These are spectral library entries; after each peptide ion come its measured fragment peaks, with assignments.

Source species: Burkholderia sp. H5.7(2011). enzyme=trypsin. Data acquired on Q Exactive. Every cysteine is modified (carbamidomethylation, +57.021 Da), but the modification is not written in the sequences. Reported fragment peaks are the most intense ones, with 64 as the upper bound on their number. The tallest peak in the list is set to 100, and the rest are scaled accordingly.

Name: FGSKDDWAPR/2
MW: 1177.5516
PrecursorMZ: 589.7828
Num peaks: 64
84.05 10
84.08 40 imm(K-NH3)
86.10 87
101.07 7
120.08 53 imm(F)
129.10 100
136.08 24
147.11 9
157.13 30
175.12 33 y(1)
177.10 11 a(2)
185.13 41
198.12 13 internal SK-H2O
199.11 7
205.10 24 b(2)
214.16 6
215.14 10
216.13 22 internal SK
243.13 11
244.17 20
249.16 17
255.15 26 y(2)-NH3
272.17 27 y(2)
343.21 21 y(3)
444.22 29 y(7)++
452.22 8
478.74 9 y(8)-H2O++
487.27 10
487.74 26 y(8)++
488.25 13
507.24 7 y(9)-H2O++
516.25 56 y(9)++
529.29 68 y(4)
535.25 6 b(5)
546.28 20
548.79 6
561.35 20
572.26 12
580.78 20 p-H2O++
583.67 10
584.00 9
584.33 6
628.30 7
637.31 17
644.32 40 y(5)
650.28 16 b(6)
688.35 9
705.38 10
747.92 11
751.35 36
753.40 6
759.34 99 y(6)
761.93 8
762.92 6
852.53 16
880.39 32
887.44 19 y(7)
900.46 9
901.46 23
907.39 8 b(8)
974.47 17 y(8)
993.48 28
1031.49 17 y(9)
1064.51 13
How sure: secure

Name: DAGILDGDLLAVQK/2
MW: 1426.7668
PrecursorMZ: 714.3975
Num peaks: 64
101.07 7 imm(Q)
102.06 3
110.07 10
120.08 31
129.10 24 y(1)-H2O
130.09 3 y(1)-NH3
136.08 12
143.12 30 internal GI-CO
147.11 11 y(1)
157.13 3 internal LA-CO
159.08 12 a(2)
169.13 3
171.11 11 internal GI
173.13 3
175.12 14
183.15 3
185.13 4 internal LA
185.17 4
187.07 32 b(2)
199.18 10 internal IL-CO
201.12 8 internal LD-CO
212.10 3
213.16 3
226.12 3
227.18 4 internal IL
228.13 4 internal VQ
229.12 4 internal LD
239.15 3
240.14 4
242.15 4 internal AGI
244.09 100 b(3)
257.16 4 y(2)-H2O
258.15 9 y(2)-NH3
275.17 12 y(2)
286.14 3 internal LDG
300.16 4
303.65 6
303.69 6
311.17 4
329.18 39 a(4)
342.20 3 internal ILD
357.18 33 b(4)
374.24 15 y(3)
399.22 3 internal GILD
401.17 4 internal LDGD
445.28 24 y(4)
470.26 8 b(5)
514.25 9
558.36 12 y(5)
567.28 3 b(6)-H2O
585.29 15 b(6)
589.34 3
610.37 3
671.44 12 y(6)
684.36 13
698.38 5
797.44 5
812.43 3
843.50 26 y(8)
844.49 7
958.53 42 y(9)
976.49 3
981.48 3
1071.61 62 y(10)
How sure: probable